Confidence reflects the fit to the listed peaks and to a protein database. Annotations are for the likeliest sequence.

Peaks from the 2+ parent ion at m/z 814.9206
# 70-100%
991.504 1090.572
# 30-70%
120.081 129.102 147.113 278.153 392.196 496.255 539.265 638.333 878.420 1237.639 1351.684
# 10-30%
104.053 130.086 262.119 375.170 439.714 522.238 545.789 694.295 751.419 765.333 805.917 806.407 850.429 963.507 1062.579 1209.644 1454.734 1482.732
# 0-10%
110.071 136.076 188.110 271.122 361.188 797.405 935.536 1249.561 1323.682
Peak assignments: y1 +K 147.11; y2 +M 278.15; y3 +N 392.20; y4 +F 539.27; y5 +V 638.33; y6 +I 751.42; y8 +AL 935.54; b5 694.30; b6 +A 765.33; b7 +L 878.42; b7++ 439.71; b8 +I 991.50; b8++ 496.26; b9 +V 1090.57; b9++ 545.79; b10 +F 1237.64; b11 +N 1351.68; b12 +M 1482.73; y1-H2O 129.10; y1-NH3 130.09; y3-NH3 375.17; y4-NH3 522.24; y10-H2O 1209.64; y11-H2O 1323.68; b2-NH3 271.12; a7 850.43; a8 963.51; a9 1062.58; a12 1454.73; parent-H2O++ 805.92; parent-NH3++ 806.41; int(FN) 262.12; int(VFN) 361.19; imm. M 104.05; imm. F 120.08; imm. Y 136.08
Leading candidate: MRNYEALIVFNMK, 0.99
Molecular formula: C73H117N19O19S2; Precursor error: +3.2 ppm; Explained intensity: 97%; Protein: Small ribosomal subunit protein bS6 (rpsF, B2UL25); Protein positions: 1-13; Organism: Akkermansia muciniphila; Precursor neutral mass: 1627.827 Da

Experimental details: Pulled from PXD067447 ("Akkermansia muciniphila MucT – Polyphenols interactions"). The sample was obtained from Akkermansia muciniphila ATCC BAA-835. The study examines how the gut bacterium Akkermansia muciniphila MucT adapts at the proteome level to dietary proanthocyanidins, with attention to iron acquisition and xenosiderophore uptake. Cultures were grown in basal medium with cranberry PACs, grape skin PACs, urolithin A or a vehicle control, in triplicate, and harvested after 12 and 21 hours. Sample details: strain: MucT (ATCC BAA-835); material: cells; medium: basal medium; treatment: vehicle control; time: 21 h. Proteins were cut into peptides with trypsin. Note that the data were acquired on Orbitrap Exploris 480 with HCD fragmentation.